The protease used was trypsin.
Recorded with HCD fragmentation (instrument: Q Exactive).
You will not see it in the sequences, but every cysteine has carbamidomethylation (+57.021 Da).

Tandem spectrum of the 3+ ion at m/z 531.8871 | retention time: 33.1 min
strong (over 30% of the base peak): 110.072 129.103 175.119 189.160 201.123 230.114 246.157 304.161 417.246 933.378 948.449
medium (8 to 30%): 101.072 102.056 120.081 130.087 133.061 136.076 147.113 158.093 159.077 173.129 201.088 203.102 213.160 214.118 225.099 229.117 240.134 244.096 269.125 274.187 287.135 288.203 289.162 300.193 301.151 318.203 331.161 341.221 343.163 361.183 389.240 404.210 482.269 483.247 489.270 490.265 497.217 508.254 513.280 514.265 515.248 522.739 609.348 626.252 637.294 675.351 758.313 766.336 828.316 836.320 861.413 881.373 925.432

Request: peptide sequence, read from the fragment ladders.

The precursor at m/z 531.8871 with charge 3+ has a neutral mass of 1592.639 Da.

y ladder (C-terminus first), start = water + proton (19.018):
y1 175.119: +156.101 = R
y2 246.157: +71.038 = A
y3 361.183: +115.026 = D
y4 508.254: +147.071 = F
y5 637.294: +129.040 = E
y6 766.336: +129.042 = E
y7 881.373: +115.037 = D
Taking the last y ion from MH+ leaves 712.27 = a gap that this step does not resolve

b series, read from the N-terminus, beginning at a proton (1.007):
b2 225.099: +224.092 = a gap consistent with H + S
b(n) 497.217: +272.118 = a gap that this step does not resolve
b(n) 626.252: +129.035 = E
b(n) 828.316: +202.064 = a gap consistent with A + M, or D + S

From b 626.252, y 881.373 and the neutral mass: 87.03 = S

Reading, N- to C-terminus: [224.092][272.118]ESDEEFDAR (unresolved stretches are given as masses).

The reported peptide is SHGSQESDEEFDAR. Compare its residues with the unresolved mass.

SH weighs 224.091, for the gap of 224.092.
GSQ weighs 272.112, for the gap of 272.118.
Peptide mass: 1592.634 Da (calculated).

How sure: 99%
Peak annotations: 175.119: y1+; 246.157: y2+; 361.183: y3+; 508.254: y4+; 637.294: y5+; 766.336: y6+; 881.373: y7+; 225.099: b2+; 497.217: b5+; 626.252: b6+; 828.316: b8+; 158.093: y1-NH3+; 101.072: immonium Q; 102.056: immonium E; 110.072: immonium H; 120.081: immonium F